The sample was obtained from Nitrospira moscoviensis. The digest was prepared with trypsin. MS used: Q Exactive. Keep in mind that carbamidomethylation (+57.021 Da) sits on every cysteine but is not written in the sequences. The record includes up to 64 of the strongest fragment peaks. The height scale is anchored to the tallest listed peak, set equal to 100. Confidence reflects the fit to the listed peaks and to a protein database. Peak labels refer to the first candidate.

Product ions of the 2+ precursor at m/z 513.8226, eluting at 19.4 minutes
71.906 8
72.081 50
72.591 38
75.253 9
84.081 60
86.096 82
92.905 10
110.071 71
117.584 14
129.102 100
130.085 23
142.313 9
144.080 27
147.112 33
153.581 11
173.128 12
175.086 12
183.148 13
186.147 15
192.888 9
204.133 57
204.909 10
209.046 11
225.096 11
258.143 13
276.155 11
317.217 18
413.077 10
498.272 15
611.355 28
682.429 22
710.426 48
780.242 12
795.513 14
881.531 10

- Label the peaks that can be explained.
  129.102 -> y1-H2O; 86.096 -> imm. L/I; 84.081 -> imm. K-NH3; 204.133 -> y2; 72.081 -> imm. V; 710.426 -> b6; 147.112 -> y1; 611.355 -> b5; 130.085 -> y1-NH3; 682.429 -> a6; 317.217 -> y3; 498.272 -> b4

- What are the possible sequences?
  RQNVIVIGK
Chance of being right: 99%
Other possibilities: none

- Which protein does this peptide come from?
  Large ribosomal subunit assembly factor BipA (bipA, A0A0K2GJ89), residues 243 to 251.

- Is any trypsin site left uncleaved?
  missed=1; after R1.

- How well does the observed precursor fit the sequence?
  Error in ppm: -3.8 (calculated m/z 513.8246).